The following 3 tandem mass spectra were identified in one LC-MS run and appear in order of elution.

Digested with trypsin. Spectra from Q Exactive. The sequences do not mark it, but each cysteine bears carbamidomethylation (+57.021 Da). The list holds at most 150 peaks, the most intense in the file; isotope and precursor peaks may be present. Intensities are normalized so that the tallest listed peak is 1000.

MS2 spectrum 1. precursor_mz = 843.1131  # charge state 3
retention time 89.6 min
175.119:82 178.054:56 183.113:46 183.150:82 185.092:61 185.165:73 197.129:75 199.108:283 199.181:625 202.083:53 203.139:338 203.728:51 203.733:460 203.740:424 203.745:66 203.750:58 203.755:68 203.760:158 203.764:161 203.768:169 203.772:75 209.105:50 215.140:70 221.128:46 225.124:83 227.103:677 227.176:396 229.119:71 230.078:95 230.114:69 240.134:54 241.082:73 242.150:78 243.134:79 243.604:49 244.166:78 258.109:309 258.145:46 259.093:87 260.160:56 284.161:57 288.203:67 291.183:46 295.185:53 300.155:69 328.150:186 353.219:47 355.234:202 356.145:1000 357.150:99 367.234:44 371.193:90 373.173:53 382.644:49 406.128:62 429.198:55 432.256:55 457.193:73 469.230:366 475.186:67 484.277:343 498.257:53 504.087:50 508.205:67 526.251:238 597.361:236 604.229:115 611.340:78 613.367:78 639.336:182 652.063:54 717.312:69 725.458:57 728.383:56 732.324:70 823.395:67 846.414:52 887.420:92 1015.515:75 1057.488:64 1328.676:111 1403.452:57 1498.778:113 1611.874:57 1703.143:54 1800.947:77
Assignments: 203.14 is y2 +LA, 260.16 is y3 +G, 728.38 is y7, 227.18 is b2 +IL, 355.23 is b3 +Q, 484.28 is b4 +E, 597.36 is b5 +L, 725.46 is b6 +K, 1328.68 is b11, 1498.78 is b13 +LG, 1611.87 is b14 +L, 242.15 is y3-H2O, 199.18 is a2, 240.13 is int(GLS-H2O), 258.15 is int(GLS), 300.16 is int(ELG), 328.15 is int(TPE), 356.15 is int(PEE), 371.19 is int(LQE), 406.13 is int(M(ox)EE), 429.20 is int(EELG), 457.19 is int(TPEE), 469.23 is int(PEEL), 475.19 is int(PTM(ox)E), 526.25 is int(PEELG), 604.23 is int(PTM(ox)EE), 639.34 is int(PEELGL), 717.31 is int(PTM(ox)EEL), 357.15 is int(PEE) M+1
Peptide call: ILQELKPTM(ox)EELGLSTPEELGLA
Confidence in the match: 0.90
Runners-up: ILQELKP(ox)TMEELGLSTPEELGLA 0.05
Calculated monoisotopic mass: 2526.3139 Da; Mass error: +1.4 ppm; Bonds covered: 11 of 22; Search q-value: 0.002; Neutral mass: 2526.317 Da; Order not shown by the fragments: P7-E11, L12-G13, S15-T16, P17-L20, L22-A23

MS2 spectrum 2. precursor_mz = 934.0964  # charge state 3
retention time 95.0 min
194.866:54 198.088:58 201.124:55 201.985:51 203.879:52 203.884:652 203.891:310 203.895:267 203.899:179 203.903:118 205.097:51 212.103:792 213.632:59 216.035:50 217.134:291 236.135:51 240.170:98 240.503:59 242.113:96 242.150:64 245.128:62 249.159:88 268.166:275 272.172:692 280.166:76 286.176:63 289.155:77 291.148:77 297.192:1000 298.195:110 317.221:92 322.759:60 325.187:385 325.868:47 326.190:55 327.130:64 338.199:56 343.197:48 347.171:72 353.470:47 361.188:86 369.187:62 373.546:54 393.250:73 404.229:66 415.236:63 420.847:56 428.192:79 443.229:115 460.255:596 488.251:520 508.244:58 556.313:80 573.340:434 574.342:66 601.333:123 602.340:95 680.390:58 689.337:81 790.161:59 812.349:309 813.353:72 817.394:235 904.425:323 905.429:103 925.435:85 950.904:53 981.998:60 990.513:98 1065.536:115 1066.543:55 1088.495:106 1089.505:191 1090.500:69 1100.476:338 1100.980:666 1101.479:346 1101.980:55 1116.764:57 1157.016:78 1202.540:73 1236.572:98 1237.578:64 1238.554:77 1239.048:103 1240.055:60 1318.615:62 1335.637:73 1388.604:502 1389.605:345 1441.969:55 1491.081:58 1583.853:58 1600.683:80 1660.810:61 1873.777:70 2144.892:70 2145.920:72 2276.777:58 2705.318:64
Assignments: 925.44 is y6, 1202.54 is y8 +YN, 1388.60 is y10 +GE, 1600.68 is y12 +PD, 1100.48 is y16++, 1157.02 is y17++ +I, 1238.55 is y18++ +Y, 212.10 is b3 +GPG, 325.19 is b4 +L, 488.25 is b5 +Y, 601.33 is b6 +I, 297.19 is a4, 460.26 is a5, 573.34 is a6, 268.17 is int(PGL), 369.19 is int(RPD), 812.35 is int(PWCRPD), 298.20 is a4 M+1, 326.19 is b4 M+1, 574.34 is a6 M+1, 602.34 is b6 M+1, 813.35 is int(PWCRPD) M+1, 1100.98 is y16++ M+1, 1101.48 is y16++ M+2, 1101.98 is y16++ M+3, 1239.05 is y18++ M+1, 1389.61 is y10 M+1
Peptide call: GPGLYIPWCRPDGEYNWLQCYR
Confidence in the match: 0.85
Calculated monoisotopic mass: 2799.2686 Da; Mass error: -0.4 ppm; Bonds covered: 8 of 21; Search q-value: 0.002; Neutral mass: 2799.267 Da; Order not shown by the fragments: G1-G3, P7-R10, P11-D12, G13-E14, Y15-N16, W17-R22

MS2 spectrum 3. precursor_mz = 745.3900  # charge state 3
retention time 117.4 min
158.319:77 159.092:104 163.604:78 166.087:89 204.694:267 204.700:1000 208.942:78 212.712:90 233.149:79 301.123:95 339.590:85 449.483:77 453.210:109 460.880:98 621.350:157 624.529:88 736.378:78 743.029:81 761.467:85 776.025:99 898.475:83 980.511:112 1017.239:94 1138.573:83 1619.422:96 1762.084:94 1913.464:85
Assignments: 621.35 is y4, 736.38 is y5 +D, 980.51 is y7 +ML, 1138.57 is y9 +GT, 453.21 is b4, 159.09 is imm. W
Peptide call: VTDHILFATPGTMLDWIFR as its M+1 isotope
Confidence in the match: 0.90
Calculated monoisotopic mass: 2232.1401 Da; Bonds covered: 5 of 18; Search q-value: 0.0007; Neutral mass: 2233.148 Da (M+1 peak); Order not shown by the fragments: V1-H4, I5-P10, G11-T12, M13-L14, W16-R19